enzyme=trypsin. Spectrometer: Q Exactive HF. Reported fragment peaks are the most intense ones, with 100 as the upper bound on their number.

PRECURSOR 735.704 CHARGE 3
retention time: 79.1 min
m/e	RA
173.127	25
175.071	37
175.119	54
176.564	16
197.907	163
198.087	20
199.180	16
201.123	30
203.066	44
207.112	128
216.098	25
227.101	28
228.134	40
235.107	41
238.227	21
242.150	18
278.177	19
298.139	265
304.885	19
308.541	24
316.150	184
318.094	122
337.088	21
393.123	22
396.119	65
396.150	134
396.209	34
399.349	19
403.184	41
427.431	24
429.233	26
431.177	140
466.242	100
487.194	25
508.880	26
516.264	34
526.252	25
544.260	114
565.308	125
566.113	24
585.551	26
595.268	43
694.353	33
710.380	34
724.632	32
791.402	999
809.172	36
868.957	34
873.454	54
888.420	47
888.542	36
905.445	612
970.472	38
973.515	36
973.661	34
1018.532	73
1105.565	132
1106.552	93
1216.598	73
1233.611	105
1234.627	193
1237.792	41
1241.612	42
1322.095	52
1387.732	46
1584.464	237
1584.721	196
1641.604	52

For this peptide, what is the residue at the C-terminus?
Arginine, i.e. R.

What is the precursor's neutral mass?
2204.090 Da = 3 × (m/z − 1.00728).

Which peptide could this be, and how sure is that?
DSLISDDLIQSINPEVYQR
Confidence: 0.99

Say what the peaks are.
175.119 [y1], 466.242 [y3], 565.308 [y4], 694.353 [y5], 791.402 [y6], 396.209 [y6²⁺], 905.445 [y7], 1018.532 [y8], 1105.565 [y9], 1233.611 [y10], 203.066 [b2], 316.150 [b3], 429.233 [b4], 516.264 [b5], 888.420 [y7-NH3], 1216.598 [y10-NH3], 298.139 [b3-H2O], 175.071 [a2], 173.127 [int. SL-CO], 198.087 [int. QS-H2O], 201.123 [int. SL], 216.098 [int. QS], 227.101 [int. PE], 228.134 [int. IN], 242.150 [int. IQ], 318.094 [int. SDD], 431.177 [int. ISDD]

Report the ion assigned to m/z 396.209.
That's y6²⁺ at m/z 396.209, in other words the last 6 residues (PEVYQR), charge 2+.

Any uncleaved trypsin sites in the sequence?
It has none.

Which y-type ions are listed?
y1, y3, y4, y5, y6, y7, y8, y9 and y10.

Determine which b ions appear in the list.
b2, b3, b4 and b5.